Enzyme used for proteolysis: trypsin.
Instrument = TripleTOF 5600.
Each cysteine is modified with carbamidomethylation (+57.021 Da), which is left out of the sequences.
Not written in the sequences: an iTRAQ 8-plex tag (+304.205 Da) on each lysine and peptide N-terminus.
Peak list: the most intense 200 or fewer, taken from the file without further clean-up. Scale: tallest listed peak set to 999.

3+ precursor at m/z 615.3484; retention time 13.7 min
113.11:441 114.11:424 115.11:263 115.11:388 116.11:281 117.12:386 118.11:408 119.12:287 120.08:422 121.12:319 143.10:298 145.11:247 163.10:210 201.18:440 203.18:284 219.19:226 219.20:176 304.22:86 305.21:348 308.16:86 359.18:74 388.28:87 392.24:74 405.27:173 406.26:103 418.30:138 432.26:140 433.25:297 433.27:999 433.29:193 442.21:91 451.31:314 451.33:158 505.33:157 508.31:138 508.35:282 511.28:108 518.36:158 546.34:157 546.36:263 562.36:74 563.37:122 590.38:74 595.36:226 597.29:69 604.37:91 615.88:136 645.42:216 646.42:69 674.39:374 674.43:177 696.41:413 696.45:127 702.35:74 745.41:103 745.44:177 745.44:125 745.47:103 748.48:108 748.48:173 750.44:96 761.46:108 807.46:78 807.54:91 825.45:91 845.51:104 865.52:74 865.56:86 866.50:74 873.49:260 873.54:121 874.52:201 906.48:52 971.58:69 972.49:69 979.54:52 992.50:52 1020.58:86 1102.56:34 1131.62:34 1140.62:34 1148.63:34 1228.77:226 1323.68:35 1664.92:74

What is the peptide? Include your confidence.
QIQAQFQTSGK (99%)

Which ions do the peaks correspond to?
433.27 (b(1)), 113.11 (reporter), 114.11 (reporter), 696.41 (y(4)), 118.11 (reporter), 115.11 (reporter), 117.12 (reporter), 305.21 (tag ion), 121.12 (reporter), 451.31 (y(1)), 119.12 (reporter), 508.35 (y(2)), 116.11 (reporter), 115.11 (reporter), 546.36 (b(2)), 873.49 (b(5)), 595.36 (y(3)), 405.27 (a(1)), 518.36 (a(2)), 745.44 (b(4)), 845.51 (a(5)), 1020.58 (b(6)), 807.46 (y(5)-NH3), 646.42 (a(3)), 1131.62 (b(7)-NH3), 1148.63 (b(7))

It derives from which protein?
Enhancer of mRNA-decapping protein 4 WD40 repeat region domain-containing protein (Ahy_B04g069650, A0A444ZD55), residues 1225 to 1235; number of other genes with the same peptide: 1.

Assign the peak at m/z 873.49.
m/z 873.49: b(5), the first 5 residues (QIQAQ), charge 1+.

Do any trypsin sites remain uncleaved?
Missed cleavages: none.